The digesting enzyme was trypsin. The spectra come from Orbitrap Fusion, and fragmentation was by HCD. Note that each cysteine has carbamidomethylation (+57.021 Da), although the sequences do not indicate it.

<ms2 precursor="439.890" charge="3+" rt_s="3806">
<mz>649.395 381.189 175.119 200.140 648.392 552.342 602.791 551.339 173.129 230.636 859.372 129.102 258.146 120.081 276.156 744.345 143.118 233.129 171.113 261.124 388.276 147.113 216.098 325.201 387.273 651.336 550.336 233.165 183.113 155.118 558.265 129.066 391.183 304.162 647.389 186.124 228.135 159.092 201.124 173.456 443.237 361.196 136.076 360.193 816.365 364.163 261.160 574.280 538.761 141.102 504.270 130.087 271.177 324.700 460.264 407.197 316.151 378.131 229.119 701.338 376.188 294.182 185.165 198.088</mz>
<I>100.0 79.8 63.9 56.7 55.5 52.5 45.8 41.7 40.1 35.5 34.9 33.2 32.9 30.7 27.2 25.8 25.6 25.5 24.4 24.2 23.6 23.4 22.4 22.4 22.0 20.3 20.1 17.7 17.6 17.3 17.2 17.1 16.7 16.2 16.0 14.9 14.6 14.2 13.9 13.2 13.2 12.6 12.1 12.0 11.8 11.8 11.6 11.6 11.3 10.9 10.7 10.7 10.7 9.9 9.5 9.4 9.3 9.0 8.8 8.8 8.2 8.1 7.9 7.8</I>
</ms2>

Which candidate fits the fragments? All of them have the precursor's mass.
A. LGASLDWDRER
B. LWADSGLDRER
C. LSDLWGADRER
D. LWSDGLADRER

A

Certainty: 0.99
Peak identities: [(143.118, "a2"), (159.092, "immonium W"), (171.113, "b2"), (175.119, "y1"), (198.088, "GAS-H2O internal"), (216.098, "GAS internal"), (230.636, "y3++"), (304.162, "y2"), (316.151, "SLD internal"), (381.189, "y5++"), (443.237, "y3-NH3"), (460.264, "y3"), (538.761, "y8++"), (558.265, "y4-NH3"), (574.280, "y9++"), (602.791, "y10++"), (744.345, "y5-NH3"), (859.372, "y6-NH3")]